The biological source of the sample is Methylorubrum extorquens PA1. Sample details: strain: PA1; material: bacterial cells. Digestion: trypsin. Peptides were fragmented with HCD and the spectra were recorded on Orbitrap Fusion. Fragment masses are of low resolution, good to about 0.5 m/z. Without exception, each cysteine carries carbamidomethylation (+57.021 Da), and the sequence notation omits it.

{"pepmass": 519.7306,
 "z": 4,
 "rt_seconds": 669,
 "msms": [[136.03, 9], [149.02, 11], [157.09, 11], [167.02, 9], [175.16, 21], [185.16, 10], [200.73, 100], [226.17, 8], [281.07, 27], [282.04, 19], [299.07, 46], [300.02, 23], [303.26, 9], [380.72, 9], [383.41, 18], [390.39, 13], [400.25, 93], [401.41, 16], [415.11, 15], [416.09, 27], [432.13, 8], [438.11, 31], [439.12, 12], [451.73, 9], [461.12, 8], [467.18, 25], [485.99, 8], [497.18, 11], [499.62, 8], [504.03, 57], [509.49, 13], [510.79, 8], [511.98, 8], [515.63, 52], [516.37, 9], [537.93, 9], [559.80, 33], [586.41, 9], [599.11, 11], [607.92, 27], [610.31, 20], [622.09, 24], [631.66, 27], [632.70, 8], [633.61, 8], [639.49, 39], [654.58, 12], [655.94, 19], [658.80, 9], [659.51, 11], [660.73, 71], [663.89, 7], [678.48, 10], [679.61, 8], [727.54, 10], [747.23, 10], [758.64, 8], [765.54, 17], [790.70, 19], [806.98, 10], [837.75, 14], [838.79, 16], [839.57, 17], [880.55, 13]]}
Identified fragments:
- 175.16: y1
- 303.26: y2
- 400.25: y3
- 200.73: y3++
- 678.48: y5
- 765.54: y6
- 880.55: y7
- 509.49: y8++
- 537.93: y9++
- 658.80: y11++
- 727.54: y12++
- 837.75: y14++
- 607.92: y15+++
- 660.73: y17+++
- 185.16: b2
- 380.72: b7++
- 599.11: b11++
- 559.80: b15+++
- 157.09: a2 or y1-H2O
- 383.41: y6++ or y3-NH3
- 438.11: b12+++ or b8++
- 136.03: imm Y
- 401.41: y3 M+1
Proposed peptide: PSAM(+15.99)GYHNQGHDSYDPKR (prob. 99%)
Modifications: oxidation on M4
Intensity explained: 45%
Bonds covered: 14 of 17
Cleavage: one end was not made by the enzyme
Stretches of unproven order: G5-Y6, N8-Q9, Y14-D15